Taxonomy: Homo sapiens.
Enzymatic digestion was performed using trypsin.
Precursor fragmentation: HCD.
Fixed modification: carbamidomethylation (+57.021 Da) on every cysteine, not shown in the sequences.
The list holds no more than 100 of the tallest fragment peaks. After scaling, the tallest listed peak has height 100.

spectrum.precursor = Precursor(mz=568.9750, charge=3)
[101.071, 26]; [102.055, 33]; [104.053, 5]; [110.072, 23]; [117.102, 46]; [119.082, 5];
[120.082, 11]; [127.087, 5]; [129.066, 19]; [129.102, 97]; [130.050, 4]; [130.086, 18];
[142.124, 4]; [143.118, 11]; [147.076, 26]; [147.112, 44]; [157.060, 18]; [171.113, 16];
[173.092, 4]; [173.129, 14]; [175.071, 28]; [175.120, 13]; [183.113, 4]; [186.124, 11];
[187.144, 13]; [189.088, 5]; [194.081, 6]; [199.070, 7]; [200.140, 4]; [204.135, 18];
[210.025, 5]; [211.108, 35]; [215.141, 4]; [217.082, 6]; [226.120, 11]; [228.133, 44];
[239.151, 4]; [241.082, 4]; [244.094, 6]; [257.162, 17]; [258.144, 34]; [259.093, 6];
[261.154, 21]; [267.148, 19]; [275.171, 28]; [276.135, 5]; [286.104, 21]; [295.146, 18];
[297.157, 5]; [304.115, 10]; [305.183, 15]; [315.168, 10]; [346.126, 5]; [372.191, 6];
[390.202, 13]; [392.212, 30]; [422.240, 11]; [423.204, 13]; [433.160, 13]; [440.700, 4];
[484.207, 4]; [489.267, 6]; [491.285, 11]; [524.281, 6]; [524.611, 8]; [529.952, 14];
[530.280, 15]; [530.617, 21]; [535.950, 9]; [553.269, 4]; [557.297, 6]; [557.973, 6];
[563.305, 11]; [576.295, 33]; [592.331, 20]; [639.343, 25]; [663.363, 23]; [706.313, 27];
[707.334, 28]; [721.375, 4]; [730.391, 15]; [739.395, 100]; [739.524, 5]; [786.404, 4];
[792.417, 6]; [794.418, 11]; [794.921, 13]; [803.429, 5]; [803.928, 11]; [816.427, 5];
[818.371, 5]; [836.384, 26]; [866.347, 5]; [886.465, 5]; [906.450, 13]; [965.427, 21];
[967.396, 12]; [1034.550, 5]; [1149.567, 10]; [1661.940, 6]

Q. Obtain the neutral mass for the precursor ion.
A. The expression (m/z − 1.00728) × 3 evaluates to 1703.903 Da.

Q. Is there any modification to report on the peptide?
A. Nope.

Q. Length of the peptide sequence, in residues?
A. 16 amino acid residues.

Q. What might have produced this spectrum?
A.
- VQSLKDKNEATVSTGK (confidence 99%)

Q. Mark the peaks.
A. 101.071 = imm. Q | 102.055 = imm. E | 129.102 = y1-H2O | 130.086 = y1-NH3 | 147.112 = y1 | 186.124 = y2-H2O | 200.140 = a2 | 204.135 = y2 | 211.108 = b2-NH3 | 228.133 = b2 | 297.157 = b3-H2O | 305.183 = y3 | 315.168 = b3 | 372.191 = internal-KNE | 392.212 = y4 | 491.285 = y5 | 535.950 = y15+++ | 557.297 = b10++ | 563.305 = precursor-NH3+++ | 592.331 = y6 | 639.343 = y12++ | 663.363 = y7 | 730.391 = y14-H2O++ | 739.395 = y14++ | 792.417 = y8 | 794.418 = y15-H2O++ | 794.921 = y15-NH3++ | 803.429 = y15++ | 906.450 = y9 | 1034.550 = y10 | 1149.567 = y11